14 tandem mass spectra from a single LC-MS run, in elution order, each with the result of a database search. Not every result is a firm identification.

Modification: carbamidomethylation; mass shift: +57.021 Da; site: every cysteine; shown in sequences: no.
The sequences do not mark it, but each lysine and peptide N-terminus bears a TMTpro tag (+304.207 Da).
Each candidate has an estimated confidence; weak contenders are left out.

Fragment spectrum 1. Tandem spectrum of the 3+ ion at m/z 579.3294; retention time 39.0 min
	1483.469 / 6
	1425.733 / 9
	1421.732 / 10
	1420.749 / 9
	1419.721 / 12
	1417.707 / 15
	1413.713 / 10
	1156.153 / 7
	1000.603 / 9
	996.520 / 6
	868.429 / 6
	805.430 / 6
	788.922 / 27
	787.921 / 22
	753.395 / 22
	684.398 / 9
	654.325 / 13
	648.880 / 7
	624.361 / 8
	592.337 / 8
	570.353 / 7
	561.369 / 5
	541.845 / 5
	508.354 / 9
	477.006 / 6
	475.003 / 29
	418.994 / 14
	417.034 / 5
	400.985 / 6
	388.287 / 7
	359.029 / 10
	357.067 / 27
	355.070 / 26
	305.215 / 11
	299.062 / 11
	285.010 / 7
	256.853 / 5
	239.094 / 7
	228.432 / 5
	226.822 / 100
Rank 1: MKDEAIAHGR
Conf.: probable
Mass error: -1.9 ppm | Protein match: Large Ala/Glu-rich protein (Bd1169, Q6MNR9) | Order taken from the database: M1-K2, H8-R10
What each peak is:
mz,ion
305.215,intact tag
592.337,b5++
624.361,y6+
648.880,b6++
684.398,b7++
753.395,y7+
868.429,y8+

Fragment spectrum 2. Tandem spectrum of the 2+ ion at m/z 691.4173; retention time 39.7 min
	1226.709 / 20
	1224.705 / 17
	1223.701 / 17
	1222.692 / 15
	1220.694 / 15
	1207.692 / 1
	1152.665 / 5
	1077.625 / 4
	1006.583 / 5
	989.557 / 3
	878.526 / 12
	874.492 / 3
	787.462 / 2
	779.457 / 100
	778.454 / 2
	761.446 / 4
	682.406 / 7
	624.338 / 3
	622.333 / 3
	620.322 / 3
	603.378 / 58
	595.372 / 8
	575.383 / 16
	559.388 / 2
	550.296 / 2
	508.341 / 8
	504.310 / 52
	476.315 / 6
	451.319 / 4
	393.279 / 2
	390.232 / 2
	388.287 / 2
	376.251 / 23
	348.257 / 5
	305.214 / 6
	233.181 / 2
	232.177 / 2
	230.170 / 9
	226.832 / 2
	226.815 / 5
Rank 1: AQVPSSGK
Conf.: confident
Mass error: -1.6 ppm | Protein match: DNA-directed RNA polymerase subunit beta (rpoB, Q6MJ09) | Order taken from the database: none
What each peak is:
mz,ion
305.214,intact tag
348.257,a1+
376.251,b1+
390.232,y5++
451.319,y1+
476.315,a2+
504.310,b2+
508.341,y2+
575.383,a3+
595.372,y3+
603.378,b3+
682.406,y4+
761.446,y5-H2O+
779.457,y5+
787.462,b5+
874.492,b6+
878.526,y6+
989.557,y7-NH3+
1006.583,y7+

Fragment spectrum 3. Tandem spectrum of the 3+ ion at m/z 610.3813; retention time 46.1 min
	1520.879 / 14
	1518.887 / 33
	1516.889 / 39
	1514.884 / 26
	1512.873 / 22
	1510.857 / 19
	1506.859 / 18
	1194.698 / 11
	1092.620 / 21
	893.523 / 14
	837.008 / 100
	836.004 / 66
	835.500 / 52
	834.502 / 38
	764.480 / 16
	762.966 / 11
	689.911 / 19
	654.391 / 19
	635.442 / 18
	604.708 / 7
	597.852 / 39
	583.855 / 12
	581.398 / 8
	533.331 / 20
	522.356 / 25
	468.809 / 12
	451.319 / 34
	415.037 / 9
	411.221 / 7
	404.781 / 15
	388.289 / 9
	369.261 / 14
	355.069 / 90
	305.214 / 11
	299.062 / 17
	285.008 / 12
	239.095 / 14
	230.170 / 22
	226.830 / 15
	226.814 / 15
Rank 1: KAQEELAK
Conf.: confident
Mass error: -1.0 ppm | Protein match: Nucleoid-associated protein Bd3732 (Bd3732, Q6MH31) | Order taken from the database: none
What each peak is:
mz,ion
305.214,intact tag
369.261,b1++
404.781,b2++
451.319,y1+
468.809,b3++
522.356,y2+
533.331,b4++
597.852,b5++
604.708,p-NH3+++
635.442,y3+
654.391,b6++
689.911,b7++
764.480,y4+
893.523,y5+
1092.620,y7+
1194.698,b5+

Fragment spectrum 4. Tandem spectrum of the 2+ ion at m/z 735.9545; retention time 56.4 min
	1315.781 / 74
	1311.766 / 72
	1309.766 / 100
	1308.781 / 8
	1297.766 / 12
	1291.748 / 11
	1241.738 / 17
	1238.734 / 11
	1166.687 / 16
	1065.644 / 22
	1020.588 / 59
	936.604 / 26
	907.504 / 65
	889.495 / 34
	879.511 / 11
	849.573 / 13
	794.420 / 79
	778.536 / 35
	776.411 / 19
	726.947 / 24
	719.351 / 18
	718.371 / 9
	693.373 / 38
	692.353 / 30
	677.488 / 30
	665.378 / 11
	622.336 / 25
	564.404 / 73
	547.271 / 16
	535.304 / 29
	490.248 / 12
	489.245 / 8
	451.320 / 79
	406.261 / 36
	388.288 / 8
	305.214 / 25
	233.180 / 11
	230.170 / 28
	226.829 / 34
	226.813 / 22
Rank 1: TESATILK
Conf.: confident
Mass error: -0.4 ppm | Protein match: CUB domain-containing protein (Bd1137, Q6MNU6) | Order taken from the database: none
What each peak is:
mz,ion
305.214,intact tag
406.261,b1+
451.320,y1+
535.304,b2+
564.404,y2+
622.336,b3+
665.378,a4+
677.488,y3+
693.373,b4+
726.947,p-H2O++
776.411,b5-H2O+
778.536,y4+
794.420,b5+
849.573,y5+
879.511,a6+
889.495,b6-H2O+
907.504,b6+
936.604,y6+
1020.588,b7+
1065.644,y7+

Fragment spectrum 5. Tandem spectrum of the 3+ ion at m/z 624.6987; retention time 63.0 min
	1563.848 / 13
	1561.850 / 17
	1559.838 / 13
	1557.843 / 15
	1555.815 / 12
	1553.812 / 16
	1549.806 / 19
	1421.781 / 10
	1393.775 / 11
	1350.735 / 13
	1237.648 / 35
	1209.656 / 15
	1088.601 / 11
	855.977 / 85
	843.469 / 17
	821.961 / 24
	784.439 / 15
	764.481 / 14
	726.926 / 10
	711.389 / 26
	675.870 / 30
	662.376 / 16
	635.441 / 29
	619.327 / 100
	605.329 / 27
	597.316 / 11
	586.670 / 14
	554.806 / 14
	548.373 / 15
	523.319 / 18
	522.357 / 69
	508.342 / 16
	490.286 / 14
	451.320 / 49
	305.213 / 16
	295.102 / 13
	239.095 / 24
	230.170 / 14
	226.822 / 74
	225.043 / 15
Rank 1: DRGGLGFTEIAK
Conf.: probable
Mass error: -1.0 ppm | Protein match: Putative hydrolase (Bd0963, Q6MP97) | Order taken from the database: R2-T8
What each peak is:
mz,ion
305.213,intact tag
451.320,y1+
522.357,y2+
554.806,b8++
619.327,b9++
635.441,y3+
675.870,b10++
711.389,b11++
726.926,y11++
764.481,y4+
843.469,b6-NH3+
1209.656,a9+
1237.648,b9+
1350.735,b10+
1393.775,a11+
1421.781,b11+

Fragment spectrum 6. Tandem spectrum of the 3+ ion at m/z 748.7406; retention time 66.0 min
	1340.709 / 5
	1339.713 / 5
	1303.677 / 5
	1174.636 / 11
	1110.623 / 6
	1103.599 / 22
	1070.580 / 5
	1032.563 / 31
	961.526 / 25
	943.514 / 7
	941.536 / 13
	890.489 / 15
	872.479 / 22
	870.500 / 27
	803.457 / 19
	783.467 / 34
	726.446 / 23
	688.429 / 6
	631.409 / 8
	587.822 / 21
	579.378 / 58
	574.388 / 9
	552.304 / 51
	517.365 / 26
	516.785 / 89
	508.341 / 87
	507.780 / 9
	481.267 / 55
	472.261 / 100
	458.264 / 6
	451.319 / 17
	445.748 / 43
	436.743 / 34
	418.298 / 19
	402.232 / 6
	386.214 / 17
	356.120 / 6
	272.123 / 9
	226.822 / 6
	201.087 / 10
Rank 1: IVGGGDSAAAAEASGFAGK
Conf.: confident
Mass error: -1.9 ppm | Protein match: Phosphoglycerate kinase (pgk, P62410) | Order taken from the database: none
What each peak is:
mz,ion
201.087,internal AE
272.123,internal AAE
418.298,b1+
451.319,y1+
508.341,y2+
517.365,b2+
574.388,b3+
579.378,y3+
631.409,b4+
688.429,b5+
726.446,y4+
783.467,y5+
803.457,b6+
870.500,y6+
872.479,b7-H2O+
890.489,b7+
941.536,y7+
943.514,b8-H2O+
961.526,b8+
1032.563,b9+
1070.580,y8+
1103.599,b10+
1174.636,b11+
1303.677,b12+

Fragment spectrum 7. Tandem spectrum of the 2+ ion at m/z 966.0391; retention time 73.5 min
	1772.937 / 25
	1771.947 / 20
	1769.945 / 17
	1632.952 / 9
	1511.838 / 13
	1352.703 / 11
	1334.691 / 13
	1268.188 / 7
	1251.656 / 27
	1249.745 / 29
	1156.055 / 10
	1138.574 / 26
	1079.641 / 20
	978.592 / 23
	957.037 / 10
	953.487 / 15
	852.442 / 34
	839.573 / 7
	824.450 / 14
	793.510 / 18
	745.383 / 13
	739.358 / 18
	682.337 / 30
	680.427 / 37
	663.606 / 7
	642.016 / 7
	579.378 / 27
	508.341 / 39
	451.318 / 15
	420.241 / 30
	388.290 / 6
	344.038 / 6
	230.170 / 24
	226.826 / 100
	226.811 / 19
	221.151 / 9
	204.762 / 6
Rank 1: DFDGLTGQLTAGK
Conf.: confident
Mass error: -1.1 ppm | Protein match: DNA topoisomerase 1 (topA, Q6MP96) | Order taken from the database: F2-D3, G7-Q8
What each peak is:
mz,ion
420.241,b1+
451.318,y1+
508.341,y2+
579.378,y3+
680.427,y4+
682.337,b3+
739.358,b4+
793.510,y5+
824.450,a5+
852.442,b5+
953.487,b6+
957.037,p-H2O++
978.592,y7+
1079.641,y8+
1138.574,b8+
1249.745,y10+
1251.656,b9+
1334.691,b10-H2O+
1352.703,b10+
1511.838,y12+

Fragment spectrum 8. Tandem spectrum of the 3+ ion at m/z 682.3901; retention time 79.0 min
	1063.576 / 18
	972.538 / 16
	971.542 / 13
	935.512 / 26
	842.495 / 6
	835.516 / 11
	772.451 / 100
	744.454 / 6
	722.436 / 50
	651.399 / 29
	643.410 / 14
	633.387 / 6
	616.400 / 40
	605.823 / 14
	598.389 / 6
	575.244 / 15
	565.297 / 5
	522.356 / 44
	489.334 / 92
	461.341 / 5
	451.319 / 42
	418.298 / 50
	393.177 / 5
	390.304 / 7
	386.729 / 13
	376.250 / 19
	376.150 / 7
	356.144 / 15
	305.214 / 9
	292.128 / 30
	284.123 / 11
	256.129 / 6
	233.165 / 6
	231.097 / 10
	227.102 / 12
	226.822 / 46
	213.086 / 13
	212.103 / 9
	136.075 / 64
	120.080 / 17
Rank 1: ALPGEYQFIAEAK
Conf.: confident
Mass error: -0.3 ppm | Protein match: Basal-body rod modification protein FlgD (flgD, Q6MHY7) | Order taken from the database: P3-G4
What each peak is:
mz,ion
120.080,imm F
136.075,imm Y
284.123,internal PGE
292.128,internal YQ
305.214,intact tag
376.250,b1+
451.319,y1+
461.341,a2+
489.334,b2+
522.356,y2+
575.244,internal PGEYQ
633.387,y3-H2O+
643.410,b4+
651.399,y3+
722.436,y4+
744.454,a5+
772.451,b5+
835.516,y5+
935.512,b6+
1063.576,b7+

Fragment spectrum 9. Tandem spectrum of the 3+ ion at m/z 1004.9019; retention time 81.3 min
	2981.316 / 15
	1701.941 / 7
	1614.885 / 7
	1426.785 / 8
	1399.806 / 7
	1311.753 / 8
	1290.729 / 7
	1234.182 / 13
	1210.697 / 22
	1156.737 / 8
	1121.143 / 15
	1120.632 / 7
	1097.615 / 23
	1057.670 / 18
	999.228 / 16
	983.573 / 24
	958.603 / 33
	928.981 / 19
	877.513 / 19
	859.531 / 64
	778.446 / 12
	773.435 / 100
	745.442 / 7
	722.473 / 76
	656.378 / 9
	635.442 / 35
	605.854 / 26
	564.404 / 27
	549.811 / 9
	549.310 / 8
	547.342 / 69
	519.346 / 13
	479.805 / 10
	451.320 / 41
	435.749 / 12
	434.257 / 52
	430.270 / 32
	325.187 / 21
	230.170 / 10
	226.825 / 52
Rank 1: ELPEPLNLTSSAGNEVVVHSALK
Conf.: confident
Mass error: +1.7 ppm | Protein match: Putative glutamate--cysteine ligase (gshA, Q6MH05) | Order taken from the database: P3-E4, P5-L6, S10-E15
What each peak is:
mz,ion
325.187,internal PLN
430.270,y5++
434.257,b1+
451.320,y1+
479.805,y6++
519.346,a2+
547.342,b2+
564.404,y2+
635.442,y3+
722.473,y4+
745.442,a4+
773.435,b4+
859.531,y5+
958.603,y6+
983.573,b6+
999.228,p-NH3+++
1057.670,y7+
1097.615,b7+
1120.632,y19++
1121.143,y19++ isotope
1156.737,y8+
1210.697,b8+
1311.753,b9+
1701.941,y14+

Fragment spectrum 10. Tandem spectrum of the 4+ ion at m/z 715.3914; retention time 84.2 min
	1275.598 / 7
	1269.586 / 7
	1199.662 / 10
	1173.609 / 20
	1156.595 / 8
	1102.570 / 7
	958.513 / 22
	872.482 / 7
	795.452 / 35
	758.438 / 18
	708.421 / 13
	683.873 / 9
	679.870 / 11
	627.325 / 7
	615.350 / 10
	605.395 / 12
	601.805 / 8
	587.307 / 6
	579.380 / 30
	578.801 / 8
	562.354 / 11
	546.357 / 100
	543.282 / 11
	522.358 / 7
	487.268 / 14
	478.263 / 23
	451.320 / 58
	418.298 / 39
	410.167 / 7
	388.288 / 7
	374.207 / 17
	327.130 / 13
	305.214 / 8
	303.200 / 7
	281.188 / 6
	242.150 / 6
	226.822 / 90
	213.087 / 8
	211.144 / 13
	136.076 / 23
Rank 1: LQPDNTEAPLYIGALYSEQK
Conf.: confident
Mass error: +0.2 ppm | Protein match: Uncharacterized protein (Bd0225, Q6MR73) | Order taken from the database: P3-D4, T6-E7, P9-I12, G13-L15
What each peak is:
mz,ion
136.076,imm Y
211.144,internal PL
213.087,internal PD
242.150,internal IGA
305.214,intact tag
327.130,internal PDN
374.207,internal PLY
418.298,b1+
451.320,y1+
546.357,b2+
562.354,y2-NH3+
579.380,y2+
615.350,internal PLYIGA
708.421,y3+
758.438,b4+
795.452,y4+
872.482,b5+
958.513,y5+
1102.570,b7+
1173.609,b8+
1199.662,y8+

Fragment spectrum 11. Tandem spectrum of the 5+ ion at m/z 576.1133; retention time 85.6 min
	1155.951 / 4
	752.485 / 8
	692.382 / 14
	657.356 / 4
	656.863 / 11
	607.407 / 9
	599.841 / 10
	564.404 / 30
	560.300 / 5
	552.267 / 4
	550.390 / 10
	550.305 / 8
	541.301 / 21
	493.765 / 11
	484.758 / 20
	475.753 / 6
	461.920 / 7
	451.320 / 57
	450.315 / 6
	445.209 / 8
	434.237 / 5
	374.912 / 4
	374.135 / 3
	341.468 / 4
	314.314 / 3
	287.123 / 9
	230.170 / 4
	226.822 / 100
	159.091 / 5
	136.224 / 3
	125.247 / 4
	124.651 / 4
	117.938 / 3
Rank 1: DHINTTIVNAIDESAANWGVK
Conf.: probable
Mass error: -0.8 ppm | Protein match: Putative membrane protein with protease subunit (Bd2675, Q6MJU3) | Order taken from the database: D1-T6, I11-W18
What each peak is:
mz,ion
159.091,imm W
434.237,b5-H2O++
451.320,y1+
484.758,b6-H2O++
493.765,b6++
541.301,b7-H2O++
550.305,b7++
550.390,y2+
599.841,b8++
607.407,y3+
656.863,b9++
692.382,b10++

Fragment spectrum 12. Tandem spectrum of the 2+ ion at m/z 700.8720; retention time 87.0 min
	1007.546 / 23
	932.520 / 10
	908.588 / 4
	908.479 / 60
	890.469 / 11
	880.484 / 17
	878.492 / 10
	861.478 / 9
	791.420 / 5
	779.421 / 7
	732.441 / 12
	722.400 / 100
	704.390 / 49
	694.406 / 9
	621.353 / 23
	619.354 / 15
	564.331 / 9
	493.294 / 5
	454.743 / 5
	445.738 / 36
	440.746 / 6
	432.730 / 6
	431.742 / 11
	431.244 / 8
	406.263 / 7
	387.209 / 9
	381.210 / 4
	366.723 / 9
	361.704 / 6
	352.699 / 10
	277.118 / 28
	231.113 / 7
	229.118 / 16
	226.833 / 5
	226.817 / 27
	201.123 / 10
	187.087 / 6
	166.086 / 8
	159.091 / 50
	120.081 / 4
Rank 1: TSAGTWVVEF
Conf.: confident
Mass error: -1.0 ppm | Protein match: Lipoprotein (Bd1037, Q6MP30) | Order taken from the database: V8-E9
What each peak is:
mz,ion
120.081,imm F
159.091,imm W
166.086,y1+
201.123,internal VE-CO
229.118,internal VE
277.118,y2-H2O+
406.263,b1+
493.294,b2+
564.331,b3+
621.353,b4+
694.406,a5+
704.390,b5-H2O+
722.400,b5+
880.484,a6+
890.469,b6-H2O+
908.479,b6+
1007.546,b7+

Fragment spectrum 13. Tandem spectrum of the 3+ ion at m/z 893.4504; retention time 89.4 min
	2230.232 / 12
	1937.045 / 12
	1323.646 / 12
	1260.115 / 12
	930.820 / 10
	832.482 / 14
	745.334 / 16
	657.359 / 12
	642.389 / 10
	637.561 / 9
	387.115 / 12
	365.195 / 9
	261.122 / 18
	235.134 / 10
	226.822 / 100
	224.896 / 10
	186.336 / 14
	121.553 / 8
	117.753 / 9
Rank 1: no peptide assigned

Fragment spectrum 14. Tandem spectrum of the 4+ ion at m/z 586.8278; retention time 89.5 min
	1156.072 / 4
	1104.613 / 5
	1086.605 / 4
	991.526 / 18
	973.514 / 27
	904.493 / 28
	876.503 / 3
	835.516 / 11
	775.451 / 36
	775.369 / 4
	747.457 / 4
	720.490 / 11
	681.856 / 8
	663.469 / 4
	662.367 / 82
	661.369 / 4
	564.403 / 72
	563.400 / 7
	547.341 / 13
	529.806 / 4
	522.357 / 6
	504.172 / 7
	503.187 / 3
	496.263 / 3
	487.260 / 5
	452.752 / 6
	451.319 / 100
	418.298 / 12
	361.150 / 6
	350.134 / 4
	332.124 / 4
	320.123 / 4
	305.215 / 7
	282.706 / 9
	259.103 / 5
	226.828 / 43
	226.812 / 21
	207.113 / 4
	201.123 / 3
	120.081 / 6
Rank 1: LEDLESIGNSFDGVLK
Conf.: confident
Mass error: +0.1 ppm | Protein match: Ribonuclease Y 1 (rny1, Q6MNQ3) | Order taken from the database: G8-F11
What each peak is:
mz,ion
120.081,imm F
201.123,internal SI
259.103,internal GNS
282.706,y2++
305.215,intact tag
320.123,internal FDG
332.124,internal SFD-H2O
350.134,internal SFD
418.298,b1+
451.319,y1+
547.341,b2+
564.403,y2+
662.367,b3+
663.469,y3+
720.490,y4+
747.457,a4+
775.451,b4+
835.516,y5+
876.503,a5+
904.493,b5+
973.514,b6-H2O+
991.526,b6+
1086.605,b7-H2O+
1104.613,b7+

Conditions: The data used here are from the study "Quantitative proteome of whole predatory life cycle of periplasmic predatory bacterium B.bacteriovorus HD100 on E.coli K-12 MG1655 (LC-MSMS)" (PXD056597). The analysed material came from Bdellovibrio bacteriovorus HD100. Sample details: strain: HD100 and K-12 MG1655; material: cell pellet; genotype: wild type; medium: Ca/HEPES buffer. Digestion of the proteins employed trypsin. Spectrometer: Orbitrap Fusion Lumos.